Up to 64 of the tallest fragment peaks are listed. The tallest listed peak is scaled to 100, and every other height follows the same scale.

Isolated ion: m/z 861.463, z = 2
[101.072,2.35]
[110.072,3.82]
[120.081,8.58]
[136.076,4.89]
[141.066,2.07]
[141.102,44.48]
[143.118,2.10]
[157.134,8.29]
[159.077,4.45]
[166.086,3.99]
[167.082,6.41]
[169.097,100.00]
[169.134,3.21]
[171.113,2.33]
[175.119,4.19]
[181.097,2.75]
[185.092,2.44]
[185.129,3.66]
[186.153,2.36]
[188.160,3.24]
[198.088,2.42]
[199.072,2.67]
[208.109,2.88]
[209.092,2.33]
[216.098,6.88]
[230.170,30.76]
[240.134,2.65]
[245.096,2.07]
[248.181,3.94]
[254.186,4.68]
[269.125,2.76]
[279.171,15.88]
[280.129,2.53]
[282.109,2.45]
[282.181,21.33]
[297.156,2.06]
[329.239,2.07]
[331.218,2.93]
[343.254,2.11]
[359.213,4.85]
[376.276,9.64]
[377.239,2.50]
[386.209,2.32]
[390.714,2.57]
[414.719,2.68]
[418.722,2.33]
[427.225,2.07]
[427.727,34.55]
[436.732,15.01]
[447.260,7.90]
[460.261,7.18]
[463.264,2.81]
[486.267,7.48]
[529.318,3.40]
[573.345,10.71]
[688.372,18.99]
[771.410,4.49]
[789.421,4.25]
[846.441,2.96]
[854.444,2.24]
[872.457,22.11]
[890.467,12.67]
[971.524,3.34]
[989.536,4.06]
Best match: [TMT6plex]-ETLDTTVASQPAIF
Confidence in the match: 0.99
Other possibilities: nothing close
Mods: a TMT 6/10/11-plex tag on the N-terminus | Chemical formula: C74[13C]4H125N16[15N]O26 | Matched intensity: 36% | Bond coverage: 10 of 13 | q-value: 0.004 | Neutral mass: 1720.911 Da | Stretches of unproven order: A8-Q10, P11-A12
Labelled peaks:
[101.072,2.35] imm. Q
[110.072,3.82] none
[120.081,8.58] imm. F
[136.076,4.89] none
[141.066,2.07] none
[141.102,44.48] none
[143.118,2.10] none
[157.134,8.29] none
[159.077,4.45] none
[166.086,3.99] y1+
[167.082,6.41] none
[169.097,100.00] none
[169.134,3.21] none
[171.113,2.33] none
[175.119,4.19] none
[181.097,2.75] none
[185.092,2.44] none
[185.129,3.66] none
[186.153,2.36] none
[188.160,3.24] none
[198.088,2.42] none
[199.072,2.67] none
[208.109,2.88] none
[209.092,2.33] none
[216.098,6.88] none
[230.170,30.76] tag ion
[240.134,2.65] none
[245.096,2.07] none
[248.181,3.94] none
[254.186,4.68] none
[269.125,2.76] none
[279.171,15.88] y2+
[280.129,2.53] none
[282.109,2.45] none
[282.181,21.33] internal-PAI
[297.156,2.06] internal-QPA
[329.239,2.07] none
[331.218,2.93] a1+
[343.254,2.11] none
[359.213,4.85] b1+
[376.276,9.64] none
[377.239,2.50] none
[386.209,2.32] none
[390.714,2.57] none
[414.719,2.68] none
[418.722,2.33] none
[427.225,2.07] none
[427.727,34.55] none
[436.732,15.01] none
[447.260,7.90] y4+
[460.261,7.18] b2+
[463.264,2.81] none
[486.267,7.48] none
[529.318,3.40] none
[573.345,10.71] b3+
[688.372,18.99] b4+
[771.410,4.49] b5-H2O+
[789.421,4.25] b5+
[846.441,2.96] none
[854.444,2.24] none
[872.457,22.11] b6-H2O+
[890.467,12.67] b6+
[971.524,3.34] b7-H2O+
[989.536,4.06] b7+

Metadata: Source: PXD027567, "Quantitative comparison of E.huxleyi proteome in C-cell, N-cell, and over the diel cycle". Sample organism: Emiliania huxleyi. Digest: trypsin. The instrument in this experiment was Q Exactive HF; ions were fragmented by HCD.